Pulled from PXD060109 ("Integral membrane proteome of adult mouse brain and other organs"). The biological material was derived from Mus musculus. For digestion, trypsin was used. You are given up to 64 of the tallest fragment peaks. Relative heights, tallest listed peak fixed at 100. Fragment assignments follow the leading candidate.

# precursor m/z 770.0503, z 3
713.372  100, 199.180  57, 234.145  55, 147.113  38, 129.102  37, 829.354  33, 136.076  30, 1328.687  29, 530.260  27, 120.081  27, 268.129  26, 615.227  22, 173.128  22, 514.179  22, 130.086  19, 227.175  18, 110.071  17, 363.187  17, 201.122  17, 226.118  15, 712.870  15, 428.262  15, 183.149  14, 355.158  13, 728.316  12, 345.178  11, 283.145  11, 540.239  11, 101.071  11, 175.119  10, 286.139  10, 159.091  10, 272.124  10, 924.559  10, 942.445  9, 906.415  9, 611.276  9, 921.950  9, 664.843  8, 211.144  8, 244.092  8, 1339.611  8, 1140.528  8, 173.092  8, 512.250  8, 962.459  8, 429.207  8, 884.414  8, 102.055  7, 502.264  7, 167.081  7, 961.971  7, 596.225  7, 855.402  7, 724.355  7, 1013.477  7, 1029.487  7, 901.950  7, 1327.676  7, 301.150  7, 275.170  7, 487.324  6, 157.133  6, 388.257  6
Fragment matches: 147.113 = y1 +K | 234.145 = y2 +S | 363.187 = y3 +E | 514.179 = y4 +C[Trioxidation] | 615.227 = y5 +T | 728.316 = y6 +L | 829.354 = y7 +T | 942.445 = y8 +L | 1013.477 = y9 +A | 227.175 = b2 +II | 129.102 = y1-H2O | 130.086 = y1-NH3 | 345.178 = y3-H2O | 173.092 = y3-H2O++ | 199.180 = a2 | 268.129 = internal PST-H2O | 286.139 = internal PST | 355.158 = internal PQE | 530.260 = internal PSTPF | 540.239 = internal PQEGQ | 611.276 = internal PQEGQA | 101.071 = imm Q | 102.055 = imm E | 120.081 = imm F
Interpretation: IIPSTPFPQEGQALTLTC[Trioxidation]ESK (90%)
PTMs: trioxidation on C18
Elemental formula: C100H162N24O36S
Calculated monoisotopic mass: 2307.1304 Da
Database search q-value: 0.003
Taxon: Mus musculus
Residues the ladder does not order: P3-Q12